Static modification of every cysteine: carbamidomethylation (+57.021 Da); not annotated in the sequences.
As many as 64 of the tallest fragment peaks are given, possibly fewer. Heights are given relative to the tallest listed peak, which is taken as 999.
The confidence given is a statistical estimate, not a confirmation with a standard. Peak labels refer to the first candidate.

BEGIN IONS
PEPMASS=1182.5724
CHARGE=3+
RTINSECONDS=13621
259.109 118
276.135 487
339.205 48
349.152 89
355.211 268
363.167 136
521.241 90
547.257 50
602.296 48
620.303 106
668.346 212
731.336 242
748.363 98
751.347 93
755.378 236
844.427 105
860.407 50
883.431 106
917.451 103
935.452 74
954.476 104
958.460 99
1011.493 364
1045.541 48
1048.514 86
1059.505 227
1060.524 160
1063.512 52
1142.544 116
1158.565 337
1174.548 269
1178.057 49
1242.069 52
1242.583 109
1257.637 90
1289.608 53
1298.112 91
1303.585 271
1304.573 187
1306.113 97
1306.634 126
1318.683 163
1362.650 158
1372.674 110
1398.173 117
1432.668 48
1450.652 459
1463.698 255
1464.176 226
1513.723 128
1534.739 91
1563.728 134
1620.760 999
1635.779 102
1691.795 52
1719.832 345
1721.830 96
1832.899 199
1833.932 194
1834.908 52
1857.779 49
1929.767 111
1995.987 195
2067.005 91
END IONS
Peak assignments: -
Candidates: no reliable match
Precursor neutral mass: 3544.695 Da

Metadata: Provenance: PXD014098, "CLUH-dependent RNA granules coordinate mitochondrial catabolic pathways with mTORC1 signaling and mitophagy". The analysed material came from Mus musculus. The proteins underwent trypsin digestion. Mass spectrometer Q Exactive, fragmentation HCD.